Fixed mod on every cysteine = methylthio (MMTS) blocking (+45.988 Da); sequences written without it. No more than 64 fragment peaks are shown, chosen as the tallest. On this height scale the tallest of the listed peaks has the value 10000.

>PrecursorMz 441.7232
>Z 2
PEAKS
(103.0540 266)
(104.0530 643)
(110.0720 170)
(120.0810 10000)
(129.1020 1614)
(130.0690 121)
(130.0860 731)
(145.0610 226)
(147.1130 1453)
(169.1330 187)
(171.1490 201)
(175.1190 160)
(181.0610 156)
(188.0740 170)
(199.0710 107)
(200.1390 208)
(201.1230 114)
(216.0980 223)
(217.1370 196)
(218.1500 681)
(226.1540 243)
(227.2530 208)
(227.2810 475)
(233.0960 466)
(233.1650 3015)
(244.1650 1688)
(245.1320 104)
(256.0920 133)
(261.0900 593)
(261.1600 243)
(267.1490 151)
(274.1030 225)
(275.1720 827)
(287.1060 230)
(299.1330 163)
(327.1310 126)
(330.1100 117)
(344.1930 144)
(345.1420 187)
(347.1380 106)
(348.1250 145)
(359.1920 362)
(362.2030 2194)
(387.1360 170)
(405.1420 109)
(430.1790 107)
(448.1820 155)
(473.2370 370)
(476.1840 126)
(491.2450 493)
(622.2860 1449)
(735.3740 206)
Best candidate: FIMESGAK
How sure: 99%
Modifications: none; Monoisotopic mass: 881.4317 Da; Mass error: +0.2 ppm; Matched intensity: 82%; Cleavages seen: 7 of 7; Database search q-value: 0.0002; Neutral mass: 881.432 Da
Peaks accounted for:
- 120.0810: imm. F
- 233.1650: a2
- 362.2030: y4
- 129.1020: y1-H2O
- 147.1130: y1
- 622.2860: y6
- 275.1720: y3
- 130.0860: y1-NH3
- 218.1500: y2
- 104.0530: imm. M
- 261.0900: internal ME
- 491.2450: y5
- 233.0960: internal ME-CO
- 473.2370: y5-H2O
- 261.1600: b2
- 145.0610: internal SG
- 274.1030: internal ESG
- 216.0980: internal SGA
- 200.1390: y2-H2O
- 735.3740: y7
- 217.1370: internal IM-CO
- 345.1420: internal ESGA
- 348.1250: internal MES
- 344.1930: y4-H2O
- 256.0920: internal ESG-H2O
- 330.1100: internal MES-H2O
- 201.1230: y2-NH3
- 405.1420: internal MESG
- 245.1320: internal IM

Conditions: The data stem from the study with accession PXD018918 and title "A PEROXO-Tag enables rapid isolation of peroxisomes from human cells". Sample source (organism): Homo sapiens. Sample details: strain: HEK293T; material: whole-cell lysate; extract: none (whole-cell digest); pool: Control-PEROXO and HA-PEROXO cells combined, high pH fractionated. Peptides were produced with trypsin as the protease. For these measurements the instrument was Q Exactive HF-X.